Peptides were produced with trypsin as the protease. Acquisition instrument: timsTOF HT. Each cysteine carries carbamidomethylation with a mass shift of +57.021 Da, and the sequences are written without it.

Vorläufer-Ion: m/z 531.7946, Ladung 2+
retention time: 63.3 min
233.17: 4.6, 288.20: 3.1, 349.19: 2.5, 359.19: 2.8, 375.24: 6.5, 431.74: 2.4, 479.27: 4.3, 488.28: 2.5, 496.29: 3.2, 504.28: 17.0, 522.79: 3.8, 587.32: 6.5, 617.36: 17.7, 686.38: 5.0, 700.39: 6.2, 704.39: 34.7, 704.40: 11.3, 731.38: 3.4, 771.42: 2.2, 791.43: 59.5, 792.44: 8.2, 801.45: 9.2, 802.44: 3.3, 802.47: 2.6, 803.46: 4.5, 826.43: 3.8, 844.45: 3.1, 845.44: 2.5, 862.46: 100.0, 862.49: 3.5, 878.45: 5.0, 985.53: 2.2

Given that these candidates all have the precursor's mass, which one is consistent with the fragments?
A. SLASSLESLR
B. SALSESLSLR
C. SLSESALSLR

A. Matched b and y ion counts: 10 for A, 6 for B and 5 for C.

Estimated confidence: 99%
Assigned peaks: 288.20 -> y2 | 375.24 -> y3 | 504.28 -> y4 | 617.36 -> y5 | 704.39 -> y6 | 791.43 -> y7 | 862.46 -> y8 | 431.74 -> y8++ | 488.28 -> y9++ | 359.19 -> b4 | 686.38 -> y6-H2O | 844.45 -> y8-H2O | 845.44 -> y8-NH3 | 479.27 -> y9-H2O++ | 522.79 -> p-H2O++